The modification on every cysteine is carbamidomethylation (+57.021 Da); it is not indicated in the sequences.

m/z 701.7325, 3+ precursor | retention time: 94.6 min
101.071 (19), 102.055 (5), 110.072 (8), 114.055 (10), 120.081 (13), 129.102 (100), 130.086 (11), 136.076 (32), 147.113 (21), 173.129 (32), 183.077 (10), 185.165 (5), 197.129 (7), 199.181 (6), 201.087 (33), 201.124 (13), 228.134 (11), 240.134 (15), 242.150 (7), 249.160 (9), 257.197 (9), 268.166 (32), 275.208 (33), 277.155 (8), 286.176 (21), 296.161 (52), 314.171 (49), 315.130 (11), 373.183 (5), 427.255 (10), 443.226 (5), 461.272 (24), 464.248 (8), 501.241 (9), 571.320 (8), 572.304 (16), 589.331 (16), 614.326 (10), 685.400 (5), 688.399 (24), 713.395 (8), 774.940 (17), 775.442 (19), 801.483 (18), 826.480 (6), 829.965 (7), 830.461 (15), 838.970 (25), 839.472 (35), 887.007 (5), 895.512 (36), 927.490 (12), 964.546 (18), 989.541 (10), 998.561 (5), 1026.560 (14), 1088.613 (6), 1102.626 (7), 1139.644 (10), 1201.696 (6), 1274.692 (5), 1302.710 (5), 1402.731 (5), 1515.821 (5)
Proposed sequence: [Acetyl]-ASLLQSERVLYLVQGEKK
ID confidence: confident
Runners-up: none in contention
PTMs: acetylation on the N-terminus
Error: +1.0 ppm
Share of listed intensity explained: 84%
Backbone bonds with an ion: 14 of 17
Protein match: Dynactin subunit 4 (Dctn4, Q8CBY8)
Residues: 2-19
Taxon: Mus musculus
Measured neutral mass: 2102.176 Da
Fragment assignments: 101.07 = immonium Q, 102.06 = immonium E, 114.06 = b1, 129.10 = y1-18, 130.09 = y1-17, 136.08 = immonium Y, 147.11 = y1, 173.13 = SL-28 internal, 183.08 = b2-18, 201.09 = b2, 201.12 = SL internal, 228.13 = VQ internal, 242.15 = LQ internal, 249.16 = LY-28 internal, 257.20 = y2-18, 275.21 = y2, 277.16 = LY internal, 286.18 = a3, 296.16 = b3-18, 314.17 = b3, 315.13 = QGE internal, 373.18 = SER internal, 427.26 = b4, 443.23 = QGEK internal, 461.27 = y4, 464.25 = b8^2, 501.24 = QSER internal, 571.32 = y5-18, 572.30 = y5-17, 589.33 = y5, 688.40 = y6, 774.94 = y13^2, 775.44 = y13^2 13C, 801.48 = y7, 829.97 = y14-18^2, 830.46 = y14-17^2, 838.97 = y14^2, 839.47 = y14^2 13C, 887.01 = y15-17^2, 895.51 = y15^2, 927.49 = b8, 964.55 = y8, 998.56 = a9, 1026.56 = b9, 1139.64 = b10, 1302.71 = b11

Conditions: The origin of the sample is Mus musculus. Sample details: fraction: SAX fraction pH 3. Protein digestion was performed with trypsin. Spectra were acquired by HCD fragmentation.